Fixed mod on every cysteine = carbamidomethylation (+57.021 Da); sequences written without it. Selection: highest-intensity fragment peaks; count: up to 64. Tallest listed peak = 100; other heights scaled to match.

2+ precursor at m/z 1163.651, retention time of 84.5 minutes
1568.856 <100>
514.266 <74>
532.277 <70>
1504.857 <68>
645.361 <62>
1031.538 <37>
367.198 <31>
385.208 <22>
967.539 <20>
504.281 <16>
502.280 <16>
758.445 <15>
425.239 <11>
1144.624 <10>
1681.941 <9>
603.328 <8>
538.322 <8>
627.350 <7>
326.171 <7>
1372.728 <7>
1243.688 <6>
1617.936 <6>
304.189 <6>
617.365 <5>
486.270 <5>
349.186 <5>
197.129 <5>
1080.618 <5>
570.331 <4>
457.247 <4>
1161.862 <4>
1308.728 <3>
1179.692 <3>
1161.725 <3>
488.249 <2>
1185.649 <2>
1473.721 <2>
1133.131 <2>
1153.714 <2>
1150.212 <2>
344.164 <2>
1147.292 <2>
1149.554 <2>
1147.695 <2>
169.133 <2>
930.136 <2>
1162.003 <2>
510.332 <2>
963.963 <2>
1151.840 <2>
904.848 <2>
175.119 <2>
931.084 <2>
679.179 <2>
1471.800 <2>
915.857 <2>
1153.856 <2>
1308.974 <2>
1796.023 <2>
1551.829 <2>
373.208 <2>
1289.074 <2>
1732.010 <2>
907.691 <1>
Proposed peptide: [Delta:H(2)C(2)]-LGSTFLLPVEVIPM[Oxidation]ALTPVMR, probability 90%
PTMs: an acetaldehyde adduct on the N-terminus and oxidation on M14 | Calculated mass: 2325.2840 Da | Taxon: Synechocystis sp. | Residues the ladder does not order: L1-G2, S3-T4, P13-L16, P18-M20
Annotated peaks: {"169.133": "a2", "175.119": "y1", "197.129": "b2", "326.171": "int. PVE", "367.198": "b4-H2O", "385.208": "b4", "425.239": "int. PVEV", "457.247": "int. VIPM[Oxidation]", "502.280": "y4", "504.281": "a5", "514.266": "b5-H2O", "532.277": "b5", "538.322": "int. PVEVI", "603.328": "y5", "617.365": "a6", "627.350": "b6-H2O", "645.361": "b6", "758.445": "b7", "967.539": "y9-CH4SO", "1031.538": "y9", "1080.618": "y10-CH4SO", "1144.624": "y10", "1179.692": "y11-CH4SO", "1243.688": "y11", "1308.728": "y12-CH4SO", "1372.728": "y12", "1471.800": "y13", "1504.857": "y14-CH4SO", "1551.829": "y14-NH3", "1568.856": "y14", "1617.936": "y15-CH4SO", "1681.941": "y15"}

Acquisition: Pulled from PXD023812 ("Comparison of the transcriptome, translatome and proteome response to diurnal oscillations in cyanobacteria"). Origin (species): Synechocystis sp. PCC 6803 substr. GT-I. Sample conditions: strain: PCC 6803 substrain GT-I; material: cells; medium: BG-11; setting: turbidostat photobioreactor, artificial day-night light regime, 7% CO2. Enzymatic digestion was performed using trypsin. How were the spectra acquired? On Q Exactive HF, using HCD.